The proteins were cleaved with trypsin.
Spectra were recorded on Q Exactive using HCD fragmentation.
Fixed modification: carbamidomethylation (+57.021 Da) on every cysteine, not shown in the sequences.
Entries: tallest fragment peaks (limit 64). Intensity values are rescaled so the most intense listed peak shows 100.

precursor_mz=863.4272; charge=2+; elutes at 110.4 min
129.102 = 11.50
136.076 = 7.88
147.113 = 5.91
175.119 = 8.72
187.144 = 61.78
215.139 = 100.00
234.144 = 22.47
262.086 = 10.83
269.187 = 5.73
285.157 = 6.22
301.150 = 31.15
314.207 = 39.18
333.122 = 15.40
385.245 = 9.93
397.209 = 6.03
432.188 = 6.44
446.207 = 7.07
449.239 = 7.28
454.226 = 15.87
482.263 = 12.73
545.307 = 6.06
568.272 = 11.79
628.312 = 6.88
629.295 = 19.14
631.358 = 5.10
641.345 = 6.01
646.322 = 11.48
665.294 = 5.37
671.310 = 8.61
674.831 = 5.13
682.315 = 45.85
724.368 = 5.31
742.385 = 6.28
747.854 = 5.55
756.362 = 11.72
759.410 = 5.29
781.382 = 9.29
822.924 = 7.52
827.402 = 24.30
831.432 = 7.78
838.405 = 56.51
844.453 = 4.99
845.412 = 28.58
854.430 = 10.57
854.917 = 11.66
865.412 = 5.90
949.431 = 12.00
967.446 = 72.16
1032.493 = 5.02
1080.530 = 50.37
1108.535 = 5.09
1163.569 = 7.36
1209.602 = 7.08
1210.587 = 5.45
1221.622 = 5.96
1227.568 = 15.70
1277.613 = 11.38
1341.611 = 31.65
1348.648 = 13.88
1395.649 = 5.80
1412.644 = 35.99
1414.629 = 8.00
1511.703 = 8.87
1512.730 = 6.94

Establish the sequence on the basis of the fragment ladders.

The precursor at m/z 863.4272, charge 2+, has a neutral mass of 1724.840 Da.

y series (read from the C-terminus; start 19.018, water plus a proton):
y1 147.113: +128.095 = K
y2 234.144: +87.031 = S
y3 397.209: +163.065 = Y
y4 454.226: +57.017 = G
y5 568.272: +114.046 = N
y6 682.315: +114.043 = N
y7 781.382: +99.067 = V
y8 838.405: +57.023 = G
y9 967.446: +129.041 = E
y10 1080.530: +113.084 = L/I
y11 1227.568: +147.038 = M(+15.99)
y12 1341.611: +114.043 = N
y13 1412.644: +71.033 = A
y14 1511.703: +99.059 = V
MH+ minus the last y ion: 214.14 = a gap (could be L/I + T, in either order)

b series from the N-terminal end, starting value H+ (1.007):
b2 215.139: +214.132 = a gap (could be L/I + T, in either order)
b3 314.207: +99.068 = V
b4 385.245: +71.038 = A
b6 646.322: +261.077 = a gap (could be C(+57.02) + T, or M(+15.99) + N, in either order)
b7 759.410: +113.088 = L/I

Partial sequence: [214.132 Da]VANM[Oxidation]LEGVNNGYSK. Leu and Ile weigh the same, so both are written L.

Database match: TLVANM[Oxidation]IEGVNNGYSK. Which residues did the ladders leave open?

- TL: calculated 214.132, observed 214.132
Total: 1724.840 Da calculated, 1724.840 Da from the precursor.

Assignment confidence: confident
Labelled peaks: 129.102 -> y1-H2O, 136.076 -> imm(Y), 147.113 -> y1, 187.144 -> a2, 215.139 -> b2, 234.144 -> y2, 262.086 -> int(NM[Oxidation]), 285.157 -> int(VAN), 314.207 -> b3, 333.122 -> int(ANM[Oxidation]), 385.245 -> b4, 397.209 -> y3, 432.188 -> int(VANM[Oxidation]), 446.207 -> int(ANM[Oxidation]I), 454.226 -> y4, 482.263 -> b5-NH3, 568.272 -> y5, 628.312 -> b6-H2O, 629.295 -> b6-NH3, 646.322 -> b6, 665.294 -> y6-NH3, 671.310 -> y12^2, 682.315 -> y6, 742.385 -> b7-NH3, 747.854 -> y14-NH3^2, 756.362 -> y14^2, 759.410 -> b7, 781.382 -> y7, 831.432 -> parent-CH4SO^2, 838.405 -> y8, 854.430 -> parent-H2O^2, 854.917 -> parent-NH3^2, 949.431 -> y9-H2O, 967.446 -> y9, 1080.530 -> y10, 1163.569 -> y11-CH4SO, 1227.568 -> y11, 1277.613 -> y12-CH4SO, 1341.611 -> y12, 1348.648 -> y13-CH4SO, 1412.644 -> y13, 1511.703 -> y14